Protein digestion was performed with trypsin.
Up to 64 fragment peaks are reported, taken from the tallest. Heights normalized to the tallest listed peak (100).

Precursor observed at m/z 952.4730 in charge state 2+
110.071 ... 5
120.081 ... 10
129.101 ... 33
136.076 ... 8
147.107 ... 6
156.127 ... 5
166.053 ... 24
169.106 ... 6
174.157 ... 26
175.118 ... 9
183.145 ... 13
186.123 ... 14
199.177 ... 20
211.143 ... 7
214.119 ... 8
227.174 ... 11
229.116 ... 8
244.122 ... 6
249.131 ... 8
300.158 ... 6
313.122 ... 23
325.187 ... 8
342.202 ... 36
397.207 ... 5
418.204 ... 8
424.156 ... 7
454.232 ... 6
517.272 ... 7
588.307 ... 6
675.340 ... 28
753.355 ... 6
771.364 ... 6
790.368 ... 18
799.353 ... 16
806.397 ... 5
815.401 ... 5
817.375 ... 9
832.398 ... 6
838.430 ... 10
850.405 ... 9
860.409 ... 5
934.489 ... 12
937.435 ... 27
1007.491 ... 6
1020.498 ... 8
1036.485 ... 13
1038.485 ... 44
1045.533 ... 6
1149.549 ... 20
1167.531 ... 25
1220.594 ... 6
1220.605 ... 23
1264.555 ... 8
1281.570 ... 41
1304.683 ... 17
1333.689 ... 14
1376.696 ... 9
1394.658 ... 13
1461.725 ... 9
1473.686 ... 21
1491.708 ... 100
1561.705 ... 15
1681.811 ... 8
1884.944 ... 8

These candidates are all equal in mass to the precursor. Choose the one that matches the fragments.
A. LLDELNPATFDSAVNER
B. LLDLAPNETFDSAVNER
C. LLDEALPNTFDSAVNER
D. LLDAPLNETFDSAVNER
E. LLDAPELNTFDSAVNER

Choice D (LLDAPLNETFDSAVNER).

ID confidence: confident, 99%
Peak assignments: y13 at 1491.708, y9 at 1038.485, y11 at 1281.570, b3 at 342.202, y6 at 675.340, y8 at 937.435, y10 at 1167.531, y13-18 at 1473.686, y7 at 790.368, internal VN-28 at 186.123, y12 at 1394.658, b2 at 227.174, imm. F at 120.081, y1 at 175.118, y11-17 at 1264.555, internal PLN at 325.187, internal VN at 214.119, internal LD at 229.116, y3 at 418.204, internal PL at 211.143, y4 at 517.272, internal PLNE at 454.232, internal LDA at 300.158, y5 at 588.307, internal LDAP at 397.207